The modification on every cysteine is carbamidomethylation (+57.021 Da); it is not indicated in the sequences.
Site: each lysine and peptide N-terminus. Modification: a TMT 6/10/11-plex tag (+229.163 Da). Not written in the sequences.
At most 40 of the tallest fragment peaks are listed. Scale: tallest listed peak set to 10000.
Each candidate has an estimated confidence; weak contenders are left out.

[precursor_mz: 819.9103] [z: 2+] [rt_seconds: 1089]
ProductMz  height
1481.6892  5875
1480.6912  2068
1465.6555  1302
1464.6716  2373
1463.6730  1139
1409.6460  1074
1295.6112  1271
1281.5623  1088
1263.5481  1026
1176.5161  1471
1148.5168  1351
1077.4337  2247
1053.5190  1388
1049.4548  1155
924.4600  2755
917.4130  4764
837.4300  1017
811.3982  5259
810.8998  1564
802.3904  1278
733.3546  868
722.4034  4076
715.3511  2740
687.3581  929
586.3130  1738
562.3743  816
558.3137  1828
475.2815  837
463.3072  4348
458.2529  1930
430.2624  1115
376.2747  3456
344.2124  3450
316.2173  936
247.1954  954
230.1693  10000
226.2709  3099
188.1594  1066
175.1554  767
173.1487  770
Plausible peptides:
1) NNQESDCVSK (99%)
Mods: only the fixed ones
Molecular formula: C60[13C]8H113N17[15N]2O25S
Theoretical neutral mass: 1637.8085 Da
Precursor mass error: -1.5 ppm
Cleavages seen: 9 of 9
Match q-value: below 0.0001
Source protein: Glycerol-3-phosphate phosphatase (PGP, A6NDG6)
Residues: 291-300
Taxon: Homo sapiens
Residues the ladder does not order: none
Peak labels: 230.1693 = tag ion, 316.2173 = a1, 344.2124 = b1, 376.2747 = y1, 430.2624 = a2, 458.2529 = b2, 463.3072 = y2, 558.3137 = a3, 562.3743 = y3, 586.3130 = b3, 687.3581 = a4, 715.3511 = b4, 722.4034 = y4, 802.3904 = b5, 810.8998 = prec-H2O++, 811.3982 = prec-NH3++, 837.4300 = y5, 917.4130 = b6, 924.4600 = y6, 1049.4548 = a7, 1053.5190 = y7, 1077.4337 = b7, 1148.5168 = a8, 1176.5161 = b8, 1263.5481 = b9, 1295.6112 = y9

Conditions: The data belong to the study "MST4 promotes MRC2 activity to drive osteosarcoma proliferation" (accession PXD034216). The sample under study is from Homo sapiens. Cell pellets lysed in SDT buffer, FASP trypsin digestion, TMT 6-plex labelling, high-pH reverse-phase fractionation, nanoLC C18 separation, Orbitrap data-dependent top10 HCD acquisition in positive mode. Experimental condition: strain: SaOS-2; material: osteosarcoma cells; tmt mix: MST4 overexpression and empty vector control, three replicates each. Proteolysis: trypsin. Setup: Orbitrap Fusion, HCD.